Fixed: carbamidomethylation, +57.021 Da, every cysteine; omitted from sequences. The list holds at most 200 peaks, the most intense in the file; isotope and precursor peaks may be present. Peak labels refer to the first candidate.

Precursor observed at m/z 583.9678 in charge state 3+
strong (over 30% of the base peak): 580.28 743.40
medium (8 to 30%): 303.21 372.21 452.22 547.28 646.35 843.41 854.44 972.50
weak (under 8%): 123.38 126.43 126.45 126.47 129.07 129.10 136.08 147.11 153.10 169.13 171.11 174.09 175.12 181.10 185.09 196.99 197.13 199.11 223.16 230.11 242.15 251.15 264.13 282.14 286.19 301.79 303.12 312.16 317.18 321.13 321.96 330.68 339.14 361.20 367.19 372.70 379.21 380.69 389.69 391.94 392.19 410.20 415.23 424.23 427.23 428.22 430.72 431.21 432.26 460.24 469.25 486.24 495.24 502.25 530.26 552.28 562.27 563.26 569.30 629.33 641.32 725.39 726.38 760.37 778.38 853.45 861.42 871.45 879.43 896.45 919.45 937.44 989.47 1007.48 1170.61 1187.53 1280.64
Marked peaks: 169.13: int. PV-CO, 171.11: int. PT-CO, 174.09: a2, 175.12: y1, 181.10: int. PT-H2O, 197.13: int. PV, 199.11: int. PT, 223.16: int. HI-CO, 230.11: int. TQ, 242.15: int. IQ, 251.15: int. HI, 286.19: y2-NH3, 303.21: y2, 312.16: int. PVD, 321.13: b3-H2O, 339.14: b3, 372.21: y6²⁺, 379.21: int. HIQ, 380.69: b7-H2O²⁺, 389.69: b7²⁺, 415.23: y3-NH3, 424.23: a4, 427.23: y7-H2O²⁺, 428.22: int. QPTT, 431.21: b8-H2O²⁺, 432.26: y3, 452.22: b4, 495.24: b9-H2O²⁺, 530.26: y4-NH3, 547.28: y4, 562.27: b5-H2O, 563.26: b5-NH3, 569.30: int. PVDEK, 580.28: b5, 629.33: y5-NH3, 641.32: y11-NH3²⁺, 646.35: y5, 725.39: y6-H2O, 726.38: y6-NH3, 743.40: y6, 760.37: b7-H2O, 778.38: b7, 853.45: y7-H2O, 854.44: y7-NH3, 861.42: b8-H2O, 871.45: y7, 879.43: b8, 972.50: y8, 989.47: b9-H2O, 1007.48: b9, 1170.61: y10
Possible peptides:
1. NSHIQPTTQPVDEKR (secure, 99%)
Modified residues: none | Formula: C73H120N24O26 | Error: +0.6 ppm | Matched intensity: 85% | Bond coverage: 11 of 14 | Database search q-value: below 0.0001 | Protein's organism: Sordaria macrospora

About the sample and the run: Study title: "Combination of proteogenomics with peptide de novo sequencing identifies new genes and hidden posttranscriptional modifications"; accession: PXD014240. Origin (species): Sordaria macrospora. The sample: strain: R19027 (wild type); genotype: wild type; genome: PRJNA391581; material: mycelium; time: 7 days; medium: BMM liquid medium; method: trypsin digestion, pH 8. The protein sample was treated with trypsin for digestion.